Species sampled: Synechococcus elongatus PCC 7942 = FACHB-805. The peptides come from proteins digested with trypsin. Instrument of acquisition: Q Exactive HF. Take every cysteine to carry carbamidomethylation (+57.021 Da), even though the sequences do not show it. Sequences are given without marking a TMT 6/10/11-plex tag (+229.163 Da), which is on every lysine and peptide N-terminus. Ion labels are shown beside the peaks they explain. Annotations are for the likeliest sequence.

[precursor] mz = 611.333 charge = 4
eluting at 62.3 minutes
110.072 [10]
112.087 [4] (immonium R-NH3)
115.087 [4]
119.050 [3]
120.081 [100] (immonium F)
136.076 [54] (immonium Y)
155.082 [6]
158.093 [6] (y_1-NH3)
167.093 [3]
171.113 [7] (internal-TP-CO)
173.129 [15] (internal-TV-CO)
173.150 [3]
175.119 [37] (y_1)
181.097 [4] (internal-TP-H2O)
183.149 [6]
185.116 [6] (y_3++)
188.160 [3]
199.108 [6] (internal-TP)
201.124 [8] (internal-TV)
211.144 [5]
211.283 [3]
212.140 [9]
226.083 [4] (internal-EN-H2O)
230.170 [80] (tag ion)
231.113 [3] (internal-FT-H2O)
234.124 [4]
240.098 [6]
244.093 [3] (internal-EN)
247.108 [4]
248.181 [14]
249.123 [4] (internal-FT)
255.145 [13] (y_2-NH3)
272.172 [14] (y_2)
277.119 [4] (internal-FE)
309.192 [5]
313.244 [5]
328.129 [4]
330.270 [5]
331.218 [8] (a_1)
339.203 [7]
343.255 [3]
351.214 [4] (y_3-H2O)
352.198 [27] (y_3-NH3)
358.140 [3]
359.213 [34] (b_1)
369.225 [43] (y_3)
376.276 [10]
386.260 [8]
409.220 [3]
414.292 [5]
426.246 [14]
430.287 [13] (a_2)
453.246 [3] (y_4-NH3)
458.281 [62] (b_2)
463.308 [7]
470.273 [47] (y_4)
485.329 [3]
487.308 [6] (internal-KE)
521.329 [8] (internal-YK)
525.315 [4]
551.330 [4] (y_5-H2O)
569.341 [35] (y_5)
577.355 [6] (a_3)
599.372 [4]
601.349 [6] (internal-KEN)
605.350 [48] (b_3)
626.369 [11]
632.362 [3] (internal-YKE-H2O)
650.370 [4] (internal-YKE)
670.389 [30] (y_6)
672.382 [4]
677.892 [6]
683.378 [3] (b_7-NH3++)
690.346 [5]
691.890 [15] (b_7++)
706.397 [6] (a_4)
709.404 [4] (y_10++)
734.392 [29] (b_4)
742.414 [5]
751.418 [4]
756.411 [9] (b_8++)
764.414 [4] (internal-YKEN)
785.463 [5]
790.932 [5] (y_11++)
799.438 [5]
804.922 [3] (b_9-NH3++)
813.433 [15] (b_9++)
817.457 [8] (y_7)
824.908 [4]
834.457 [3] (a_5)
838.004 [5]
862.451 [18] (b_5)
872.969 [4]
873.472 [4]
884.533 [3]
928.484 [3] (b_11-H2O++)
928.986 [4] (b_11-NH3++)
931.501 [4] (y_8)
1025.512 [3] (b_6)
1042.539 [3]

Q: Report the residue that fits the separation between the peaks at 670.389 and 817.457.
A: The residue mass of phenylalanine (F) is 147.068, which matches the gap of 147.068.

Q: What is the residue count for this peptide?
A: Length: 16 residues.

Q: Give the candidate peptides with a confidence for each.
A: EVFEQYKENFTVTPPR - secure, 99%